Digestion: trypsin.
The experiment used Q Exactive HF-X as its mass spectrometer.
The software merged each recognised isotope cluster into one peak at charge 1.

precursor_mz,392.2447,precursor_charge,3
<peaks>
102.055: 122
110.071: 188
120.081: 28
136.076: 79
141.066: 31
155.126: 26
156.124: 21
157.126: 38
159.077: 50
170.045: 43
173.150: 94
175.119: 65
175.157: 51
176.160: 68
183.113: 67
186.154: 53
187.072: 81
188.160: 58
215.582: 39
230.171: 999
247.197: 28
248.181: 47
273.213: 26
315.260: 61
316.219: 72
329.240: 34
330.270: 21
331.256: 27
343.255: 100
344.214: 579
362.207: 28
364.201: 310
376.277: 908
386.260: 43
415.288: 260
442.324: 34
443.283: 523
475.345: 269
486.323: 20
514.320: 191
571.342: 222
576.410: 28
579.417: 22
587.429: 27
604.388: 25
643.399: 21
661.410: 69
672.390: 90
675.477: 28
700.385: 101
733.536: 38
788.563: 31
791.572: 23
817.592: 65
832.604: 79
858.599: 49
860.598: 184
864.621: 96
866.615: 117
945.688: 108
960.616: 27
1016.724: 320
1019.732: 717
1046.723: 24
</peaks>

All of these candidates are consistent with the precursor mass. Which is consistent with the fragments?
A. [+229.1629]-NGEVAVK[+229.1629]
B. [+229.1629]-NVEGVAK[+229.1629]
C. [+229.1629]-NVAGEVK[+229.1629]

Choice C ([+229.1629]-NVAGEVK[+229.1629]).

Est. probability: 99%
Peaks accounted for: 102.055 imm. E, 230.171 cleaved tag, 316.219 a1, 344.214 b1, 376.277 y1, 415.288 a2, 443.283 b2, 475.345 y2, 486.323 a3, 514.320 b3, 571.342 b4, 604.388 y3, 643.399 y4-H2O, 661.410 y4, 672.390 a5, 700.385 b5